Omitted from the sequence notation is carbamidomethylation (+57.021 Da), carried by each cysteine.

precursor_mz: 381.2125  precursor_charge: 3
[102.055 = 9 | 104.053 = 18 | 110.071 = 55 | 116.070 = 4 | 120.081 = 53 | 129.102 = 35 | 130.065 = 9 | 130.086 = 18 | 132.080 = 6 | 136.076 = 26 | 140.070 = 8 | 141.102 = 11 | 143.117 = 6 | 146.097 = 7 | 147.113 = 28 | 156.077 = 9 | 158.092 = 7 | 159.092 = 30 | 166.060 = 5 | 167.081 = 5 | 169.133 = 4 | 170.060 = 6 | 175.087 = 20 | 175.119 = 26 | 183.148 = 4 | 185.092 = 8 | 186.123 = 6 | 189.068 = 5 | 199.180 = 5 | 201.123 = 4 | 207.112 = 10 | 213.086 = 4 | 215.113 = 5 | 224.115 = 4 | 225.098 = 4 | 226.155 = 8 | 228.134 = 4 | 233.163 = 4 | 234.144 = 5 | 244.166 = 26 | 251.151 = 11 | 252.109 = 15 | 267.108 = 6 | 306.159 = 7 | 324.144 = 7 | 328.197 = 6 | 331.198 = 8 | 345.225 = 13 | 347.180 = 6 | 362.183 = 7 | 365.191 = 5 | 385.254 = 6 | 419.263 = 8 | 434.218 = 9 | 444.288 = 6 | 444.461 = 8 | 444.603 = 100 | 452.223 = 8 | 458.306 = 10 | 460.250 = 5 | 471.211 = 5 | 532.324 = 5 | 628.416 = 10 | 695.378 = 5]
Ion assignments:
147.113  y1 +K
244.166  y2 +P
331.198  y3 +S
444.288  y4 +L
695.378  y6 +HN
129.102  y1-H2O
130.086  y1-NH3
226.155  y2-H2O
233.163  a2
365.191  internal HNL
452.223  internal HNLS
471.211  internal FWH
110.071  imm H
120.081  imm F
159.092  imm W
First choice: IFWHNLSPK
Probability correct: 0.90
Modified residues: none
Share of listed intensity explained: 37%
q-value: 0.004
Residues whose order the peaks leave open: I1-W3, H4-N5

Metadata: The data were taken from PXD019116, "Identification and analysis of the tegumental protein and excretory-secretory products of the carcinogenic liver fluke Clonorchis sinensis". Species listed for the study: Rattus norvegicus and Clonorchis sinensis. Conditions of this sample: time: adult stage. Protease used: trypsin. For these measurements the instrument was LTQ Orbitrap Elite.